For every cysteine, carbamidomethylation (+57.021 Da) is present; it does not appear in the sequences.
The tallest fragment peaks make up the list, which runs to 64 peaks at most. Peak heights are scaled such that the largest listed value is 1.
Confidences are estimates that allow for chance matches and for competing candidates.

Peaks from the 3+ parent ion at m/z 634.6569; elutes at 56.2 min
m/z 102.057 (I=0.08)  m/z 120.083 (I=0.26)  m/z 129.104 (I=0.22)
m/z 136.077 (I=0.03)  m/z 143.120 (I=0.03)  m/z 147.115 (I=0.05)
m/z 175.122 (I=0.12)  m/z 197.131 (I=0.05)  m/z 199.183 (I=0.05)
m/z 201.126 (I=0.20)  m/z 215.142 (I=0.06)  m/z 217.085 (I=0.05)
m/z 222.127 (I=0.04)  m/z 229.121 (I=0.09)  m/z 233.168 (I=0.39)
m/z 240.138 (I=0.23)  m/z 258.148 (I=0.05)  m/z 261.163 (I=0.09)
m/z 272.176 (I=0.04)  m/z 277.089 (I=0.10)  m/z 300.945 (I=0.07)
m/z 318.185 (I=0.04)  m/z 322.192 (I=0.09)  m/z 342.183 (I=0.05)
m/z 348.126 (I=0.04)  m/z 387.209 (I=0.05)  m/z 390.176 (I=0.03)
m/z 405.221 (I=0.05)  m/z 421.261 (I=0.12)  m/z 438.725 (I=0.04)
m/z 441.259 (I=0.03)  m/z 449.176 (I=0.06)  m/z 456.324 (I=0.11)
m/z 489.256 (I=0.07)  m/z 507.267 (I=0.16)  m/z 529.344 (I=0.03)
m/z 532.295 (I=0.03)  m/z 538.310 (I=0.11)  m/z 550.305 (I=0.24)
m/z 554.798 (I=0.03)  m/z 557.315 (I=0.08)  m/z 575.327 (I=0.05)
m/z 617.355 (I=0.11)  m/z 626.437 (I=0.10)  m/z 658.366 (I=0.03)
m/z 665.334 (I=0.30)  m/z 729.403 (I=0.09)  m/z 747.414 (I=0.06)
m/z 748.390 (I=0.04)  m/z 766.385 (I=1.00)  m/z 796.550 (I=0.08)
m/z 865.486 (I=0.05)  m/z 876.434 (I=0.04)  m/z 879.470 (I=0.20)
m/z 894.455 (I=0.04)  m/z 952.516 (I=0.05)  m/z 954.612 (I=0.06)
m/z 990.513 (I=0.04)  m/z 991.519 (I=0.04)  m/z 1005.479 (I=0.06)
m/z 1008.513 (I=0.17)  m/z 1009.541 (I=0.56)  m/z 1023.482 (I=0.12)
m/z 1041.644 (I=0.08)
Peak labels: y(1) 175.122, y(2) 322.192, y(3) 421.261, y(4) 550.305, y(5) 665.334, y(6) 766.385, y(7) 879.470, y(8) 1008.513, b(2) 258.148, b(3) 405.221, b(5) 575.327, b(7) 747.414, b(8) 894.455, y(4)-H2O 532.295, b(2)-H2O 240.138, b(3)-H2O 387.209, b(5)-H2O 557.315, b(6)-H2O 658.366, b(7)-H2O 729.403, b(8)-H2O 876.434, b(8)-H2O 2+ 438.725, b(9)-H2O 1005.479, a(1) 102.057, int(IT-H2O) 197.131, int(EV-CO) 201.126, int(IT) 215.142, int(TD) 217.085, int(EV) 229.121, int(M[+15.9949]E) 277.089, int(FGI) 318.185, int(AM[+15.9949]E) 348.126, int(M[+15.9949]EI) 390.176, int(TAM[+15.9949]E) 449.176, Imm-F 120.083
Candidates: {"EKFGITAM[+15.9949]EITDEVFR": 0.99}
Modified residues: oxidation on M8
Elemental formula: C84H132N20O28S
Calculated mass: 1900.9241 Da
Intensity explained: 59%
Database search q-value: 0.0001
Neutral mass: 1900.949 Da
Residues the ladder does not order: E1-K2, G4-I5, T6-A7

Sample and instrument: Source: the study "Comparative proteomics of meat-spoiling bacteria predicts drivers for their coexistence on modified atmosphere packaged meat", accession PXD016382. Experimental condition: material: bacterial cells; medium: meat simulation medium; time: exponential growth phase. Digestion: trypsin. Fragment spectra were generated by HCD and measured on Q Exactive HF-X.